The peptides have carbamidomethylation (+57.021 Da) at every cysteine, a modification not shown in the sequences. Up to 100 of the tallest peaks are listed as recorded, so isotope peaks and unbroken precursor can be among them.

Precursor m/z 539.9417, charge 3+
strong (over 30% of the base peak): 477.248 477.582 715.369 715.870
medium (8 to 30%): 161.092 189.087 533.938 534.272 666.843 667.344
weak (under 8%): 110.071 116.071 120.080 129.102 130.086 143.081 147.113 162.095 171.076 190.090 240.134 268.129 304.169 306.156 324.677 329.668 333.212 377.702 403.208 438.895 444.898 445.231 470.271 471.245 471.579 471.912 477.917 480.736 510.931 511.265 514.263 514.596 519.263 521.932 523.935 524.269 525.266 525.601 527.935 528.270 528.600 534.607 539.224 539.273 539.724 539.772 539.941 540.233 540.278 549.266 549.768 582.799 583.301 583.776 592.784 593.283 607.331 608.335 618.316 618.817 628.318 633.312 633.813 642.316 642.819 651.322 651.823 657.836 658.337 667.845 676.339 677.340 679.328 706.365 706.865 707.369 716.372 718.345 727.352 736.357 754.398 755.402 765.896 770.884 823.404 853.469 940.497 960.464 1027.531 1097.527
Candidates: {"STPPAHSSVFHHSVK": "confident, 99%"}
Monoisotopic mass: 1616.8059 Da | Explained intensity: 89% | Cleavages seen: 13 of 14 | Residues the ladder does not order: S13-V14
Annotation: Imm-H (110.07), Imm-F (120.08), y(1)-H2O (129.10), y(1)-NH3 (130.09), y(1) (147.11), a(2) (161.09), a(2) isotope (162.10), b(2)-H2O (171.08), b(2) (189.09), b(2) isotope (190.09), b(3)-H2O (268.13), y(5)++ (304.17), PAH internal (306.16), y(3) (333.21), y(6)++ (377.70), PPAH internal (403.21), y(12)+++ (444.90), y(12)+++ isotope (445.23), y(4) (470.27), y(13)+++ (477.25), y(13)+++ isotope (477.58), y(13)+++ 2nd isotope (477.92), y(14)+++ (510.93), y(14)+++ isotope (511.27), y(9)++ (514.26), p-H2O+++ (533.94), p-H2O+++ isotope (534.27), p-H2O+++ 2nd isotope (534.61), p+++ (539.94), p+++ isotope (540.28), y(10)++ (582.80), y(10)++ isotope (583.30), y(5) (607.33), y(5) isotope (608.34), y(11)++ (618.32), y(11)++ isotope (618.82), y(12)-H2O++ (657.84), y(12)-H2O++ isotope (658.34), y(12)++ (666.84), y(12)++ isotope (667.34), y(12)++ 2nd isotope (667.85), y(13)-H2O++ (706.37), y(13)-H2O++ isotope (706.87), y(13)-H2O++ 2nd isotope (707.37), y(13)++ (715.37), y(13)++ isotope (715.87), y(13)++ 2nd isotope (716.37), b(14)-H2O++ (727.35), b(14)++ (736.36), y(6) (754.40), y(6) isotope (755.40), y(14)++ (765.90), y(7) (853.47), y(8) (940.50), y(9) (1027.53)

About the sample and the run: MS/MS fragmentation: HCD. Sample: chemically synthesised peptides.